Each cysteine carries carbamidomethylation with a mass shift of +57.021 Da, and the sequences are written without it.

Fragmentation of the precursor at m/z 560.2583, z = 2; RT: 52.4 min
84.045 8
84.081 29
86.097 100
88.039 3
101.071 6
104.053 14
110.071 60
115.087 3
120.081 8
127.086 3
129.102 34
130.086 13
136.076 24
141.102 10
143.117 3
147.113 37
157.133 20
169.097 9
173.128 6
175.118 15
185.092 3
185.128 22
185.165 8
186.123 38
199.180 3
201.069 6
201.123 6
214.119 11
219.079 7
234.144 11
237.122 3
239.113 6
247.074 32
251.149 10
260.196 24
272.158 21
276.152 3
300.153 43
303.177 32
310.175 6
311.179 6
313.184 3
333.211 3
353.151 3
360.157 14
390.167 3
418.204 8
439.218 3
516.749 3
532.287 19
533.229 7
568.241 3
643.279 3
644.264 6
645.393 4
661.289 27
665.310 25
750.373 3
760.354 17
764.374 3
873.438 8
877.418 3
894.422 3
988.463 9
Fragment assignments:
m/z 175.118: y1
m/z 303.177: y2
m/z 418.204: y3
m/z 533.229: y4
m/z 661.289: y5
m/z 760.354: y6
m/z 873.438: y7
m/z 988.463: y8
m/z 247.074: b2
m/z 360.157: b3
m/z 643.279: y5-H2O
m/z 644.264: y5-NH3
m/z 219.079: a2
m/z 84.045: imm(Q-NH3)
m/z 86.097: imm(L/I)
m/z 88.039: imm(D)
m/z 101.071: imm(Q)
m/z 104.053: imm(M)
Plausible peptides:
  MDLVQDDQR (prob. 99%)
Mods: none
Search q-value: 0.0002
From protein: RRAGA_B (MEDL_6535, A0A8S3QB77)

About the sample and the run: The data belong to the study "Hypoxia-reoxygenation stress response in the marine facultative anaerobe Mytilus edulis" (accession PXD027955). Derived from Mytilus edulis. The sample: material: digestive gland mitochondria; extract: phosphoprotein enrichment; treatment: hypoxia-reoxygenation (10 min anoxia, 15 min reoxygenation). The peptides result from digestion with trypsin. Source instrument: Q Exactive.